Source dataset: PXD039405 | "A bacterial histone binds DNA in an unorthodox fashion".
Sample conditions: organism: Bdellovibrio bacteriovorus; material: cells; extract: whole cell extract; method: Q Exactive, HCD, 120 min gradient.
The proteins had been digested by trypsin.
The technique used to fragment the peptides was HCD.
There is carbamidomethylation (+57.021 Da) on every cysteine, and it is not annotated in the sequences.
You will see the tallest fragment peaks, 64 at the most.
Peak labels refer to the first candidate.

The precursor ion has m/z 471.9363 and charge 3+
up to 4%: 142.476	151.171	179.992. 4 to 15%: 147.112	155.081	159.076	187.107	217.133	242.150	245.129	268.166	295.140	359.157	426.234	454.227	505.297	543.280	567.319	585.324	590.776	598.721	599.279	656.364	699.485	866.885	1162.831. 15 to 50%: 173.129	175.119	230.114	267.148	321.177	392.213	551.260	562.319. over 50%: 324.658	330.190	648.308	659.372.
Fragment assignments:
y1: 147.112
y3: 321.177
y4: 392.213
y5: 505.297
y6: 562.319
y7: 659.372
y7^2: 330.190
b2: 159.076
b3: 230.114
b4: 359.157
b6: 585.324
b7: 656.364
b5-H2O: 454.227
b6-H2O: 567.319
int. PG: 155.081
int. GIA: 242.150
int. AVP: 268.166
int. PGIAS: 426.234
Proposed sequence: TGAELLAVPGIASSK
Confidence: firm, 99%
Mods: none; Matched intensity: 50%; Protein: Adventurous gliding motility protein U (B9G79_14345, A0A1Z3NB59); Taxon: Bdellovibrio bacteriovorus; Observed mass: 1412.787 Da; Order taken from the database: T1-G2